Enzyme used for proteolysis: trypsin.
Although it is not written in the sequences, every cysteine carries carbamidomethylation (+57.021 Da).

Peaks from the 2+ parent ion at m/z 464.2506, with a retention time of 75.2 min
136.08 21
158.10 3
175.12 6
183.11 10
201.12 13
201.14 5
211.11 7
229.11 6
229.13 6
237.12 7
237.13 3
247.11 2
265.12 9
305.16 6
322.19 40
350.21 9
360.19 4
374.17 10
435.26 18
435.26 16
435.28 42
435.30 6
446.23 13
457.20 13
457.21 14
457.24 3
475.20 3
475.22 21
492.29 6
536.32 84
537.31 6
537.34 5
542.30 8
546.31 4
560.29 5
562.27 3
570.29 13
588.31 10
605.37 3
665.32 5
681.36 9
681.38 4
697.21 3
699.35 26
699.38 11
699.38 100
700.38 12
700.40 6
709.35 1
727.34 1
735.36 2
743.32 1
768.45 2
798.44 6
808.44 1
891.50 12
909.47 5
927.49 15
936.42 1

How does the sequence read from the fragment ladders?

With a charge of 2+, the precursor at m/z 464.2506 amounts to 926.487 Da as a neutral molecule.

y ladder from the C-terminus, baseline water + proton = 19.018:
y1 175.12: +156.10 = R
y2 322.19: +147.07 = F
y3 435.28: +113.09 = L/I
y4 536.32: +101.04 = T
y5 699.38: +163.06 = Y
y6 798.44: +99.06 = V
Final y -> MH+: 129.05 = E

It matches EVYTIFR, which is 926.486 Da by calculation. These steps cannot tell L from I.

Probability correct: 0.99
Identified fragments: 158.10 y1-NH3, 175.12 y1, 201.12 a2, 211.11 b2-H2O, 265.12 internal YT, 305.16 y2-NH3, 322.19 y2, 374.17 b3-H2O, 435.28 y3, 475.22 b4-H2O, 536.32 y4, 588.31 b5-H2O, 681.38 y5-H2O, 699.38 y5, 700.38 y5 13C, 798.44 y6, 927.49 precursor